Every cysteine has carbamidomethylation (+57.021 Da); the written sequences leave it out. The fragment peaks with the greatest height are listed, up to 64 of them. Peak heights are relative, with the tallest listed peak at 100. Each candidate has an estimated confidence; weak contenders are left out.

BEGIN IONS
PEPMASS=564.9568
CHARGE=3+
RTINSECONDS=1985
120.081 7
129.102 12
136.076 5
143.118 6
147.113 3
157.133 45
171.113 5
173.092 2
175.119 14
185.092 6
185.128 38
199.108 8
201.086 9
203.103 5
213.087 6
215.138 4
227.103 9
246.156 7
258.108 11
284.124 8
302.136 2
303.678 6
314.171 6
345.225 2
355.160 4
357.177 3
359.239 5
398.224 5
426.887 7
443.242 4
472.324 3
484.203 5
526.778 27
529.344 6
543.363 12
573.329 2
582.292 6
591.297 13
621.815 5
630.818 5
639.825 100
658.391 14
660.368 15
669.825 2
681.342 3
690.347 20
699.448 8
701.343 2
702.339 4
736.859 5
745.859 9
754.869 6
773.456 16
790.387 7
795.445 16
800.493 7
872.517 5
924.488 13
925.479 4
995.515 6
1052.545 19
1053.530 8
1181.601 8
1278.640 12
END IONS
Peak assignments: 175.119 -> y(1), 246.156 -> y(2), 359.239 -> y(3), 472.324 -> y(4), 543.363 -> y(5), 658.391 -> y(6), 795.445 -> y(7), 398.224 -> y(7)(2+), 924.488 -> y(8), 1052.545 -> y(10), 526.778 -> y(10)(2+), 591.297 -> y(11)(2+), 1278.640 -> y(12), 639.825 -> y(12)(2+), 690.347 -> y(13)(2+), 754.869 -> y(14)(2+), 790.387 -> y(15)(2+), 185.128 -> b(2), 314.171 -> b(3), 582.292 -> y(11)-H2O(2+), 630.818 -> y(12)-H2O(2+), 681.342 -> y(13)-H2O(2+), 745.859 -> y(14)-H2O(2+), 157.133 -> a(2), 171.113 -> int. TP-CO, 173.092 -> int. AE-CO, 199.108 -> int. TP, 201.086 -> int. AE, 227.103 -> int. PE, 258.108 -> int. EGA, 284.124 -> int. PEG, 302.136 -> int. AET, 355.160 -> int. PEGA, 484.203 -> int. PEGAE
Sequence: LAETPEGAEHDALLAR, 0.99
Modified residues: none
Molecular formula: C72H117N21O26
Calculated monoisotopic mass: 1691.8479 Da
Explained intensity: 72%
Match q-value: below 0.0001
Order not shown by the fragments: G7-A8
Probably mixed in: SNQTGIAIGLR (2+, m/z 565.32): 345.225 -> y(3), 529.344 -> y(5), 699.448 -> y(7), 800.493 -> y(8)

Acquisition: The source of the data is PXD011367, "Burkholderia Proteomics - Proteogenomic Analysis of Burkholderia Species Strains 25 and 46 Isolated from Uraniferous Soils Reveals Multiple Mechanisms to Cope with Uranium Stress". Organism(s): Burkholderia sp. H5.7(2011). Protease for the digest: trypsin. Instrument for these spectra: Q Exactive.